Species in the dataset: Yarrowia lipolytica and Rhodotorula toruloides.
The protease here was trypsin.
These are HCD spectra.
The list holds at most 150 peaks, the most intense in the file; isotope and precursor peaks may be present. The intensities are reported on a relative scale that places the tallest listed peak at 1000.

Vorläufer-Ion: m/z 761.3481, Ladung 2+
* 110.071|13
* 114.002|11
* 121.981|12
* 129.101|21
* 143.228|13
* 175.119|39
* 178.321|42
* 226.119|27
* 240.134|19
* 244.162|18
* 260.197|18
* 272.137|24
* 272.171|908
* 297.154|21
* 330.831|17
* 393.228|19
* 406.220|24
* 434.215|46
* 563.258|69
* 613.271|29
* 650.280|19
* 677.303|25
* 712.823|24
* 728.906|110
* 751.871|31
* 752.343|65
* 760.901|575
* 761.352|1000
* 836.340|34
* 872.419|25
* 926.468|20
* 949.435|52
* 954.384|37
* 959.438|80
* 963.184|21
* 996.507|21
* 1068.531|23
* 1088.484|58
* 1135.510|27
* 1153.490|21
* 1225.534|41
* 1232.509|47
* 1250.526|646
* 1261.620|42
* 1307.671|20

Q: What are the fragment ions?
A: 175.119 (y1+), 272.171 (y2+), 872.419 (y8+), 959.438 (y9+), 1088.484 (y10+), 1225.534 (y11+), 613.271 (y11++), 677.303 (y13++), 712.823 (y14++), 226.119 (b3+), 297.154 (b4+), 434.215 (b5+), 563.258 (b6+), 650.280 (b7+), 836.340 (b9+), 949.435 (b10+), 1135.510 (b12+), 1250.526 (b13+), 1232.509 (b13-H2O+), 406.220 (a5+), 752.343 (precursor-H2O++), 761.352 (precursor++), 110.071 (imm. H)

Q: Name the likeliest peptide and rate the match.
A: PAGAHESGEIGEDPR - 99%

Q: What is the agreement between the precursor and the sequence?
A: Since the calculated m/z is 761.3501, the error works out to -2.6 ppm.

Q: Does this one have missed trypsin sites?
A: Zero missed sites.

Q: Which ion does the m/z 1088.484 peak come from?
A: That peak, m/z 1088.484, is y10+: the last 10 residues (ESGEIGEDPR), charge 1+.